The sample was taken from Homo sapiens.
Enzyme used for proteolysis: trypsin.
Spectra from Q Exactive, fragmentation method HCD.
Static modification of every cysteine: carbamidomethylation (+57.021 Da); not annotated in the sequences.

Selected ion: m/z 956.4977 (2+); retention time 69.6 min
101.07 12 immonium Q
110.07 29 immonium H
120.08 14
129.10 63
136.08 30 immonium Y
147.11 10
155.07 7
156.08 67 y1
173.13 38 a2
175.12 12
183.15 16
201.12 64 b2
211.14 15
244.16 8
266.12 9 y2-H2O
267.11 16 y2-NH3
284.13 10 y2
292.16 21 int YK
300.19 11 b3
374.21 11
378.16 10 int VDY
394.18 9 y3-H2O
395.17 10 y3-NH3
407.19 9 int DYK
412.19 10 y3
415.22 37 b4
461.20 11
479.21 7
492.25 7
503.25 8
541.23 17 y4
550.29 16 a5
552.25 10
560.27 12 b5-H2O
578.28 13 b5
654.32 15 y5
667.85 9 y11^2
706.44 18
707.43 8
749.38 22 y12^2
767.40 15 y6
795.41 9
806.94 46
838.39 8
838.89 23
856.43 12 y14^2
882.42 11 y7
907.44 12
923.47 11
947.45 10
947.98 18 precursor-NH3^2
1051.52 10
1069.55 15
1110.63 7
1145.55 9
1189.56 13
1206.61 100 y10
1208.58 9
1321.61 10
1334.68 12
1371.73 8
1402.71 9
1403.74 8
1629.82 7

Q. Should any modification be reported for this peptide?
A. None to report.

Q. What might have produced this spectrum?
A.
1. SIVDYKPNLDLLEQQH, probability 0.99